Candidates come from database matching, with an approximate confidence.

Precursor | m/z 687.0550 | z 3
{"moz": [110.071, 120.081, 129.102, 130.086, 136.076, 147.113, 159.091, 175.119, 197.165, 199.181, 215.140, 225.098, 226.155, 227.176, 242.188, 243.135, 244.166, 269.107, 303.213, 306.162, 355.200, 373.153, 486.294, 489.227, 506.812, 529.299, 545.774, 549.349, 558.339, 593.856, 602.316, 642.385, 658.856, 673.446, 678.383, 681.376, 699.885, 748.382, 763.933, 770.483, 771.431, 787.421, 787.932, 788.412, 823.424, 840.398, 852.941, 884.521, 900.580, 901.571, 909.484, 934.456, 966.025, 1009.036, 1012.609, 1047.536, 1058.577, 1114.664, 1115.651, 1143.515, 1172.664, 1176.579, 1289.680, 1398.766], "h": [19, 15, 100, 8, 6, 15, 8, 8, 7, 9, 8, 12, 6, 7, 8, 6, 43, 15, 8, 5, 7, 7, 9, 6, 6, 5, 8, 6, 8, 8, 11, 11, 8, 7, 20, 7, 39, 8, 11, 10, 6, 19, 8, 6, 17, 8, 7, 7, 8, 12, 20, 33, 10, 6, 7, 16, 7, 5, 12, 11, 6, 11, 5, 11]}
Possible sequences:
- KLLETGKIEIGEFDIEPK | secure
Modified residues: none
Molecular formula: C94H155N21O30
Monoisotopic mass: 2058.1249 Da
Matched intensity: 50%
Bonds covered: 13 of 17
From protein: Rhodopsin-like GPCR superfamily:Beta-lactamase-like (MMP0431, Q6M041)
Residues: 344-361
Taxon: Methanococcus maripaludis
Peak identities: 120.08: immonium F | 129.10: y1-H2O | 130.09: y1-NH3 | 147.11: y1 | 226.16: y2-H2O | 242.19: b2 | 244.17: y2 | 355.20: y3-H2O | 486.29: y4 | 506.81: b9++ | 642.39: b6 | 681.38: parent-NH3+++ | 748.38: y6 | 770.48: b7 | 787.42: b14++ | 788.41: y14++ | 852.94: y15++ | 909.48: y16++ | 934.46: y8 | 966.03: y17++ | 1012.61: b9 | 1047.54: y9 | 1176.58: y10 | 1289.68: y11

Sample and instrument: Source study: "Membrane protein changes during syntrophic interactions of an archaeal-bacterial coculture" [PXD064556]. The study's record names Nitratidesulfovibrio vulgaris str. Hildenborough and Methanococcus maripaludis S2. Cleavage enzyme: trypsin. Fragmentation: HCD; instrument: Orbitrap Exploris 480.